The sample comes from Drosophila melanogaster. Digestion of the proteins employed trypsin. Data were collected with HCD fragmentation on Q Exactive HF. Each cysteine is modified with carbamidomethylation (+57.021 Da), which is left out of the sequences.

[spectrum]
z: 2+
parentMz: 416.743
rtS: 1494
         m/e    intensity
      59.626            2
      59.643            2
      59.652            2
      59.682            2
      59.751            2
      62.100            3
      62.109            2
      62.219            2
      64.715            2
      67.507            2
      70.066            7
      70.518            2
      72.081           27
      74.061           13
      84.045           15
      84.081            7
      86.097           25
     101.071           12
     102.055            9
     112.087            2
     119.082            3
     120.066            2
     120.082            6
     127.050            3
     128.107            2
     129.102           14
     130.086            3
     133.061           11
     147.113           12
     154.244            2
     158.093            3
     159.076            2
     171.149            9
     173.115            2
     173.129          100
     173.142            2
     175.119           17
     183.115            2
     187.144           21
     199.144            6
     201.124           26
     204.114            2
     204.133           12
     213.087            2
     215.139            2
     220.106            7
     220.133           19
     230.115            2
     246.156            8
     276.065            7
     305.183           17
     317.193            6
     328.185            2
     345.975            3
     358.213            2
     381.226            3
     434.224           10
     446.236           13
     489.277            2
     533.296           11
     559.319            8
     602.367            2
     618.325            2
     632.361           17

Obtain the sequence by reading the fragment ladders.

The neutral mass is 831.471 Da for the 2+ precursor at m/z 416.743.

y ions in order from the C-terminus, measured from water plus a proton (19.018):
y1 147.113: +128.095 = K
y2 204.133: +57.020 = G
y3 305.183: +101.050 = T
y4 434.224: +129.041 = E
y5 533.296: +99.072 = V
y6 632.361: +99.065 = V
Mass difference, last y ion to MH+: 200.12 = a gap that may be L/I + S, or T + V (this step gives no order)

Partial sequence: [200.12 Da]VVETGK.

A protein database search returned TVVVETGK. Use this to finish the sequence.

200.12 = TV (calculated 200.116)
Total: 831.470 Da calculated, 831.471 Da from the precursor.

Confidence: firm
Peak labels:
ion	m/z
y1	147.113
y2	204.133
y3	305.183
y4	434.224
y5	533.296
y6	632.361
b2	201.124
y1-H2O	129.102
y1-NH3	130.086
b2-H2O	183.115
a1	74.061
a2	173.129
internal TG	159.076
internal VV-CO	171.149
internal VV	199.144
internal VVE	328.185
V immonium	72.081
E-H2O immonium	84.045
K-NH3 immonium	84.081
E immonium	102.055